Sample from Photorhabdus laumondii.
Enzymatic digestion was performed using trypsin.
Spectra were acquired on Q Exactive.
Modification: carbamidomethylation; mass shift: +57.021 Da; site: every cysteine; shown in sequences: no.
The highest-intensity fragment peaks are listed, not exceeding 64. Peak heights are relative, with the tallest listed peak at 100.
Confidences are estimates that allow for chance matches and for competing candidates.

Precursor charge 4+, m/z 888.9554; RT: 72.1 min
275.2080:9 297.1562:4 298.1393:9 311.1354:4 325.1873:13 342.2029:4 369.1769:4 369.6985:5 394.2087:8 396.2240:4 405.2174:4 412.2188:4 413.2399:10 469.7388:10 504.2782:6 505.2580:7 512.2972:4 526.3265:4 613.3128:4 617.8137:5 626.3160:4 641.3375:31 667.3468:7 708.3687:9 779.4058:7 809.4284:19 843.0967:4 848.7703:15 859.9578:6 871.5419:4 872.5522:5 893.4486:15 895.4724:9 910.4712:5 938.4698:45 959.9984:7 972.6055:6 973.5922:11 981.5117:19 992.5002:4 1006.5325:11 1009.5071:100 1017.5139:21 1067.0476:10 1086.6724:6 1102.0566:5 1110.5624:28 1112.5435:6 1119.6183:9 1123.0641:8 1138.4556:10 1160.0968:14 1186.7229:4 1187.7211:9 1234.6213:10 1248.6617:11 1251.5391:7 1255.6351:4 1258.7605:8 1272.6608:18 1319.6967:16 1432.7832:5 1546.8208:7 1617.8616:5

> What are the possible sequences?
- RQLNEPAEAPQVSVDEATANLAELLNAGFGGDKK, 99%

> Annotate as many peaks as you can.
m/z 275.2080: y2
m/z 504.2782: y5
m/z 708.3687: y7
m/z 779.4058: y8
m/z 893.4486: y9
m/z 1006.5325: y10
m/z 1119.6183: y11
m/z 1248.6617: y12
m/z 1319.6967: y13
m/z 1432.7832: y14
m/z 1546.8208: y15
m/z 1617.8616: y16
m/z 859.9578: y17(2+)
m/z 895.4724: y18(2+)
m/z 959.9984: y19(2+)
m/z 1017.5139: y20(2+)
m/z 1067.0476: y21(2+)
m/z 1110.5624: y22(2+)
m/z 1160.0968: y23(2+)
m/z 1272.6608: y25(2+)
m/z 848.7703: y25(3+)
m/z 512.2972: b4
m/z 641.3375: b5
m/z 369.6985: b6(2+)
m/z 809.4284: b7
m/z 405.2174: b7(2+)
m/z 938.4698: b8
m/z 469.7388: b8(2+)
m/z 1009.5071: b9
m/z 505.2580: b9(2+)
m/z 1234.6213: b11
m/z 617.8137: b11(2+)
m/z 667.3468: b12(2+)
m/z 1102.0566: y22-NH3(2+)
m/z 910.4712: a8
m/z 981.5117: a9
m/z 297.1562: internal APQ
m/z 298.1393: internal EPA
m/z 325.1873: internal PQV
m/z 369.1769: internal PAEA
m/z 396.2240: internal APQV
m/z 412.2188: internal PQVS
m/z 626.3160: internal PQVSVD

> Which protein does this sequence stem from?
DNA-directed RNA polymerase subunit beta' (rpoC, Q7N9A3), residues 1373 to 1406.

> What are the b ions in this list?
b4, b5, b6, b7, b8, b9, b11 and b12.

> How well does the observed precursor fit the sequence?
Theory gives m/z 888.9537; the error is then +1.9 ppm.

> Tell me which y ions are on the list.
y2, y5, y7, y8, y9, y10, y11, y12, y13, y14, y15, y16, y17, y18, y19, y20, y21, y22, y23 and y25.